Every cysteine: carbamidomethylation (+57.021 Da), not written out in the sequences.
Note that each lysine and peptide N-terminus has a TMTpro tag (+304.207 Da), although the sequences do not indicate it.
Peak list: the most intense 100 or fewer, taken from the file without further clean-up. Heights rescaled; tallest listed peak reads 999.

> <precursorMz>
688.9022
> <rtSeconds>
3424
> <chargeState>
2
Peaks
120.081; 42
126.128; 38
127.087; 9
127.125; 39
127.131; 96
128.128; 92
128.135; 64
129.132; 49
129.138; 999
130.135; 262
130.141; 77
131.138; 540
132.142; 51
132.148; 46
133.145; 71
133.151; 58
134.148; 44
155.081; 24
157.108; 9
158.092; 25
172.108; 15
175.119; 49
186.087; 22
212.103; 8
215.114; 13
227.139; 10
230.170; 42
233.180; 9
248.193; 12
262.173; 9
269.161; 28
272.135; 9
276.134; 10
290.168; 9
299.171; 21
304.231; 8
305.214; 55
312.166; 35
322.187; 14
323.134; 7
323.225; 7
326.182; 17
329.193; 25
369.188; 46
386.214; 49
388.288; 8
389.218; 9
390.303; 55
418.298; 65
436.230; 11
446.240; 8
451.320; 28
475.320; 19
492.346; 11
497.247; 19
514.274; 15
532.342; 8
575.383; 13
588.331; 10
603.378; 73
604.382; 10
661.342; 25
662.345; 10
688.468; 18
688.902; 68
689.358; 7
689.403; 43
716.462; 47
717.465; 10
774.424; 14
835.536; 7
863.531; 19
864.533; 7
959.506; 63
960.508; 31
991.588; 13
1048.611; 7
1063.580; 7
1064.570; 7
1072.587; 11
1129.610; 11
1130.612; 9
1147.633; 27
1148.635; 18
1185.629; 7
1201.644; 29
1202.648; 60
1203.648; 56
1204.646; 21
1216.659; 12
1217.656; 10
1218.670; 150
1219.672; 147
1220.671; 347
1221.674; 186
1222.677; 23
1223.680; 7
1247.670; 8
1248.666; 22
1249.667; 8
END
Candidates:
#1 IGQLFQGPGR - 99%
PTMs: only the fixed ones; Chemical formula: C56[13C]7H102N16[15N]2O16; Intensity explained: 70%; Bonds covered: 8 of 9; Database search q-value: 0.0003; Organism: Rattus norvegicus; Measured neutral mass: 1375.790 Da; Order taken from the database: P8-G9
Marked peaks:
- 175.119: y1
- 329.193: y3
- 386.214: y4
- 514.274: y5
- 661.342: y6
- 774.424: y7
- 959.506: y9
- 418.298: b1
- 475.320: b2
- 603.378: b3
- 716.462: b4
- 863.531: b5
- 991.588: b6
- 1048.611: b7
- 157.108: y1-18
- 158.092: y1-17
- 215.114: y2-17
- 312.166: y3-17
- 369.188: y4-17
- 497.247: y5-17
- 390.303: a1
- 575.383: a3
- 688.468: a4
- 835.536: a5
- 688.902: precursor^2
- 212.103: internal-GPG
- 299.171: internal-GQL
- 389.218: internal-QLF
- 446.240: internal-GQLF
- 120.081: Imm-F
- 305.214: whole tag
- 126.128: reporter ion
- 127.125: reporter ion
- 127.131: reporter ion
- 128.128: reporter ion
- 128.135: reporter ion
- 129.132: reporter ion
- 129.138: reporter ion
- 130.135: reporter ion
- 130.141: reporter ion
- 131.138: reporter ion
- 132.142: reporter ion
- 132.148: reporter ion
- 133.145: reporter ion
- 133.151: reporter ion
- 134.148: reporter ion
- 604.382: b3 13C
- 662.345: y6 13C
- 689.403: precursor^2 13C
- 717.465: b4 13C
- 864.533: b5 13C
- 960.508: y9 13C

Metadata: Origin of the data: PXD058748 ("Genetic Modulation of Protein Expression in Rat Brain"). Source organism: Rattus norvegicus. Sample details: material: whole brain. The peptides result from digestion with trypsin. These are HCD spectra acquired on Orbitrap Fusion.